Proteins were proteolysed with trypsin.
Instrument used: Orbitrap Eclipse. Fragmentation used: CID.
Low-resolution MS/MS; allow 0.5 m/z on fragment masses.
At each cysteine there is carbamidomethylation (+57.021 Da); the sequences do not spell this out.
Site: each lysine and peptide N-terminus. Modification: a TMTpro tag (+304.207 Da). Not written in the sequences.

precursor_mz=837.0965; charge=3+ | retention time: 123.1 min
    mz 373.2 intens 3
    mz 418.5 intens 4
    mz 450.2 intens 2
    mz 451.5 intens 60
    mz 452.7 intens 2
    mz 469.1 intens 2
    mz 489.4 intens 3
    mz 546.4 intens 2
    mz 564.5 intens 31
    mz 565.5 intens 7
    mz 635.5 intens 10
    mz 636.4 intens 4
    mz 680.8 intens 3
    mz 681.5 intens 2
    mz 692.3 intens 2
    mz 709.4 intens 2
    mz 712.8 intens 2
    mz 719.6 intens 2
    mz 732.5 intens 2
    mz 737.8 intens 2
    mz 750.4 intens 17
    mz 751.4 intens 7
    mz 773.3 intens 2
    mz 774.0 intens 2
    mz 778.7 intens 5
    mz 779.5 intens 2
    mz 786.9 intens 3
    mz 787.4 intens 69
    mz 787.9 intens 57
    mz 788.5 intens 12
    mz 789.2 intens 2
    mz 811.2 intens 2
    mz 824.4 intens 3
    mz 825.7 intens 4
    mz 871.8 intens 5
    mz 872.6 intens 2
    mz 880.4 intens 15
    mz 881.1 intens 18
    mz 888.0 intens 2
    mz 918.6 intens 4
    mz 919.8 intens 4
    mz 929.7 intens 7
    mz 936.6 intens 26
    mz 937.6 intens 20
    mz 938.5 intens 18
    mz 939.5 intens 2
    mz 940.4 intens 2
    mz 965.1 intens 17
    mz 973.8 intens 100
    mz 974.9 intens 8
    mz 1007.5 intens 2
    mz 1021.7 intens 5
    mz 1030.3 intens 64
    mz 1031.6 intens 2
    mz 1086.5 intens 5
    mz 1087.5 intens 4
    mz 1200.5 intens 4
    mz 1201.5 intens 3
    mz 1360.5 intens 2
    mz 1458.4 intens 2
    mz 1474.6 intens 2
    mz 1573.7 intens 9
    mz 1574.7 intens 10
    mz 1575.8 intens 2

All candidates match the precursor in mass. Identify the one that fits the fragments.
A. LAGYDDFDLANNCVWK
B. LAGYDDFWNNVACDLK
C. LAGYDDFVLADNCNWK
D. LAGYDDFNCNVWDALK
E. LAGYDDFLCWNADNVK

Chosen: D (LAGYDDFNCNVWDALK). Matching the b and y ions to the spectrum gives 10 for A, 10 for B, 10 for C, 18 for D and 10 for E.

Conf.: very strong
Annotated peaks: 418.5 [b1], 451.5 [y1], 489.4 [b2], 564.5 [y2], 565.5 [y2 iso1], 635.5 [y3], 636.4 [y3 iso1], 680.8 [b9²⁺], 709.4 [b4], 737.8 [b10²⁺], 750.4 [y4], 751.4 [y4 iso1], 787.4 [b11²⁺], 824.4 [b5], 880.4 [b12²⁺], 918.6 [y5-H2O], 936.6 [y5], 937.6 [y5 iso1], 973.8 [b14²⁺], 1030.3 [b15²⁺], 1086.5 [b7], 1087.5 [b7 iso1], 1200.5 [b8], 1201.5 [b8 iso1], 1360.5 [b9], 1474.6 [b10], 1573.7 [b11], 1574.7 [b11 iso1]